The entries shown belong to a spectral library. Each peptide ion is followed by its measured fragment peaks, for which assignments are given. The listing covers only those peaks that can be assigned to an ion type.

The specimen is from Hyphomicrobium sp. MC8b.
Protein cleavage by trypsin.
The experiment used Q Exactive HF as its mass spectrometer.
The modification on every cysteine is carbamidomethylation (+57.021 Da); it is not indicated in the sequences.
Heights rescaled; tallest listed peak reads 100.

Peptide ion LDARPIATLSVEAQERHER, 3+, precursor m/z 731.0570
175.118|36 [y1] 183.149|12 [int(PI-CO)] 201.121|3 [a2] 211.143|5 [int(PI)] 228.145|15 [int(AR)] 229.117|5 [b2] 299.165|5 [y4²⁺] 441.219|10 [y3] 454.719|4 [y7-NH3²⁺] 456.255|11 [b4]
463.233|21 [y7²⁺] 655.019|100 [y17³⁺] 709.331|3 [y5-NH3] 725.388|5 [precursor-NH3³⁺] 727.863|4 [y12²⁺] 763.388|5 [y13²⁺] 763.890|6 [y13²⁺+i] 819.934|3 [y14²⁺] 837.395|9 [y6-NH3] 838.472|6 [b8]
859.942|4 [y15-NH3²⁺] 868.457|53 [y15²⁺] 908.434|5 [y7-NH3] 1009.030|4 [b18²⁺] 1037.475|5 [y8-NH3] 1038.583|11 [b10]
P(correct): 99%

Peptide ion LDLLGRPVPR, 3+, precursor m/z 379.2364
86.097|100 [immonium L/I] 112.087|7 [immonium R-NH3] 158.093|3 [y1-NH3] 175.119|13 [y1] 199.181|8 [int(LL-CO)] 201.124|26 [a2] 227.176|2 [int(LL)] 229.118|12 [b2] 255.145|14 [y2-NH3] 272.171|8 [y2]
304.188|1 [y5-NH3²⁺] 327.216|3 [int(LGR)] 341.211|6 [y6²⁺] 397.753|9 [y7²⁺] 410.249|1 [int(GRPV)] 440.299|3 [int(LLGR)] 451.271|1 [y4-NH3] 454.295|30 [y8²⁺] 468.293|24 [y4] 511.808|17 [y9²⁺]
607.364|1 [y5-NH3] 664.388|18 [y6-NH3] 777.469|9 [y7-NH3]
P(correct): 99%

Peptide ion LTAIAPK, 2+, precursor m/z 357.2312
70.066|13 [immonium P] 74.061|3 [immonium T] 84.081|7 [immonium K-NH3] 86.097|100 [immonium L/I] 101.108|3 [immonium K] 129.102|13 [y1-H2O] 130.086|5 [y1-NH3] 141.102|3 [int(AP-CO)] 145.097|1 [int(TA-CO)] 147.113|14 [y1]
157.133|5 [int(AI-CO)] 169.097|4 [int(AP)] 173.092|7 [int(TA)] 185.128|7 [int(AI)] 187.144|21 [a2] 197.128|7 [b2-H2O] 215.139|5 [b2] 226.154|12 [y2-H2O] 244.165|55 [y2] 268.166|3 [b3-H2O]
286.175|7 [b3] 315.202|19 [y3] 428.286|3 [y4] 499.323|7 [y5] 600.371|4 [y6]
P(correct): 99%

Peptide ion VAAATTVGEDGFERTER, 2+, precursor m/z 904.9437
143.118|21 [a2] 171.113|61 [b2] 175.119|73 [y1] 214.118|10 [int(AAA)] 242.149|69 [b3] 313.185|13 [b4] 396.225|11 [b5-H2O] 405.210|11 [y3] 497.272|22 [b6-H2O] 505.236|7 [y8²⁺]
561.309|22 [y4] 596.337|9 [b7-H2O] 819.890|13 [y15²⁺] 876.431|9 [y7-H2O] 877.420|34 [y7-NH3] 894.443|100 [y7] 896.439|41 [precursor-NH3²⁺] 992.443|23 [y8-NH3] 1009.472|9 [y8] 1177.514|10 [y10-H2O]
1178.499|51 [y10-NH3] 1195.540|11 [y10] 1277.571|26 [y11-NH3] 1378.616|28 [y12-NH3] 1479.672|10 [y13-NH3] 1634.793|19 [b16]
P(correct): 99%

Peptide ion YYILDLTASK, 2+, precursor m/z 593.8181
84.081|9 [immonium K-NH3] 86.097|44 [immonium L/I] 129.102|10 [y1-H2O] 130.086|5 [y1-NH3] 136.076|100 [immonium Y] 141.066|2 [int(AS-H2O)] 147.113|11 [y1] 159.076|5 [int(AS)] 197.128|1 [int(LT-H2O)] 199.180|5 [int(IL-CO)]
201.123|4 [int(LD-CO)] 215.138|1 [int(LT)] 227.175|3 [int(IL)] 229.119|3 [int(LD)] 234.145|6 [y2] 249.160|4 [int(YI-CO)] 277.155|1 [int(YI)] 299.139|52 [a2] 312.156|4 [int(DLT-H2O)] 327.133|15 [b2]
330.166|2 [int(DLT)] 342.202|9 [int(ILD)] 406.230|10 [y4] 443.247|1 [int(LDLT)] 519.316|7 [y5] 634.338|7 [y6] 747.426|11 [y7] 860.508|9 [y8] 1023.567|1 [y9]
P(correct): 90%

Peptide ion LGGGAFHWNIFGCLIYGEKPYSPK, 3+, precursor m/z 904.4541
218.059|10 [int(GC)] 226.154|14 [y2-H2O] 244.165|45 [y2] 261.123|13 [int(PY)] 331.143|11 [int(GCL)] 331.197|20 [y3] 348.154|17 [int(PYS)] 350.135|9 [int(YGE)] 365.129|9 [int(FGC)] 476.251|11 [y4-H2O]
534.773|15 [y9²⁺] 573.299|13 [y5-H2O] 591.313|100 [y5] 612.322|10 [a7] 640.318|19 [b7] 719.408|27 [y6] 798.400|11 [a8] 826.396|28 [b8] 848.448|10 [y7] 940.442|52 [b9]
1025.527|13 [a10] 1053.525|57 [b10] 1068.535|95 [y9] 1181.616|34 [y10] 1200.591|24 [b11] 1257.620|22 [b12] 1294.701|10 [y11] 1417.650|25 [b13] 1530.745|14 [b14] 1531.736|16 [b14+i]
P(correct): 99%